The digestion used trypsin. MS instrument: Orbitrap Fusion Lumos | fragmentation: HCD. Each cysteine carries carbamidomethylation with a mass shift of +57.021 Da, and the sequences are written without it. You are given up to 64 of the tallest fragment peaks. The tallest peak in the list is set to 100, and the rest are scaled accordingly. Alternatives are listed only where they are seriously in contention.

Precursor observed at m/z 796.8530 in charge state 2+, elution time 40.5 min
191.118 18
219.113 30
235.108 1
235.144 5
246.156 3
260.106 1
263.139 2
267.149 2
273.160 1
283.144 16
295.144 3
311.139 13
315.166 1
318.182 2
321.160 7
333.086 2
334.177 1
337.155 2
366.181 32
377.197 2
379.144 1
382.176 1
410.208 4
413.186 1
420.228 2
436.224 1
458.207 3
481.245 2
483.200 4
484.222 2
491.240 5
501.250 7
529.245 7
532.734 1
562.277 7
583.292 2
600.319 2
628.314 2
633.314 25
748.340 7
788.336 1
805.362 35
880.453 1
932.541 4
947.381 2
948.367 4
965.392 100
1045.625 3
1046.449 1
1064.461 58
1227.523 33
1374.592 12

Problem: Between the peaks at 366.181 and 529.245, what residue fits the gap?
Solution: Peak-to-peak difference 163.064; matches tyrosine (Y), residue mass 163.063.

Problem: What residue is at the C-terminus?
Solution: Arginine (R).

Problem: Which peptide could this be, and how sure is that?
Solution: AFFYVCGDAANMAR
Estimated probability: 99%

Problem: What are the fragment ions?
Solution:
  246.156 y2 +AR
  377.197 y3 +M
  491.240 y4 +N
  562.277 y5 +A
  633.314 y6 +A
  748.340 y7 +D
  805.362 y8 +G
  965.392 y9 +C
  483.200 y9 2+
  1064.461 y10 +V
  532.734 y10 2+
  1227.523 y11 +Y
  1374.592 y12 +F
  219.113 b2 +AF
  366.181 b3 +F
  529.245 b4 +Y
  628.314 b5 +V
  947.381 y9-H2O
  948.367 y9-NH3
  1046.449 y10-H2O
  191.118 a2
  501.250 a4
  600.319 a5
  235.144 int(YV-CO)
  260.106 int(VC)
  263.139 int(YV)
  267.149 int(FF-CO)
  283.144 int(FY-CO)
  295.144 int(FF)
  311.139 int(FY)
  333.086 int(CGD)
  410.208 int(FYV)
  458.207 int(FFY)

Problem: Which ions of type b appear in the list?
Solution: b2, b3, b4 and b5.

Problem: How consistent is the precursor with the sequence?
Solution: m/z calculated: 796.8529. Resulting error: +0.2 ppm.